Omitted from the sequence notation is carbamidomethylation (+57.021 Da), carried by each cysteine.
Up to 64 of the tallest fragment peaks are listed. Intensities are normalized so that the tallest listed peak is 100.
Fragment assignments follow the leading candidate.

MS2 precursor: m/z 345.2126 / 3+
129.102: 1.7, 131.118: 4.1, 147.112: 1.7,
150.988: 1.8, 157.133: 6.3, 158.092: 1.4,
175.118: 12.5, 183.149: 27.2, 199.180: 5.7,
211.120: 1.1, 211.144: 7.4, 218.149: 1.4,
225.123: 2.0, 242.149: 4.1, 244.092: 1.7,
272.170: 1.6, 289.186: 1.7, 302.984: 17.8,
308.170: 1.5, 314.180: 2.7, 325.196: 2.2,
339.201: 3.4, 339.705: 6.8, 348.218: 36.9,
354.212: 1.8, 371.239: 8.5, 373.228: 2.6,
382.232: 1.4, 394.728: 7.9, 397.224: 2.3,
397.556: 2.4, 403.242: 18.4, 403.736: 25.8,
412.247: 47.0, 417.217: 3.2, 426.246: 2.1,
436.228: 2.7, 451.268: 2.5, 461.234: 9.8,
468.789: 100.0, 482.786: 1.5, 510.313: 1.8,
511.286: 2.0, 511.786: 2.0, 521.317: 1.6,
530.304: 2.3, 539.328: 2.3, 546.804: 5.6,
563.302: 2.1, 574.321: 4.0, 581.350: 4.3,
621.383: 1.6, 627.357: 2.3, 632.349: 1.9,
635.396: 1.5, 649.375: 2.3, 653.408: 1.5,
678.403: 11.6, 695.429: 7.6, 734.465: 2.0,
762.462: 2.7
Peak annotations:
| m/z | ion |
|---|---|
| 175.118 | y1 +R |
| 371.239 | y3 +PV |
| 695.429 | y6 +PAR |
| 348.218 | y6++ |
| 412.247 | y7++ +Q |
| 468.789 | y8++ +L |
| 211.144 | b2 +PL |
| 339.201 | b3 +Q |
| 158.092 | y1-NH3 |
| 354.212 | y3-NH3 |
| 510.313 | y4-NH3 |
| 581.350 | y5-NH3 |
| 678.403 | y6-NH3 |
| 339.705 | y6-NH3++ |
| 403.736 | y7-NH3++ |
| 183.149 | a2 |
| 242.149 | LQ internal |
| 325.196 | PAR internal |
| 521.317 | PARPV internal |
Match: PLQPARPVR (very strong, 99%)
Mods: none
Molecular formula: C46H80N16O11
Theoretical neutral mass: 1032.6192 Da
Error: -3.2 ppm
Intensity explained: 68%
Cleavages seen: 5 of 8
Species: Homo sapiens
Order not shown by the fragments: P4-R6, P7-V8

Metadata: The biological material was derived from Homo sapiens. Cleavage enzyme: trypsin. Fragmented using HCD.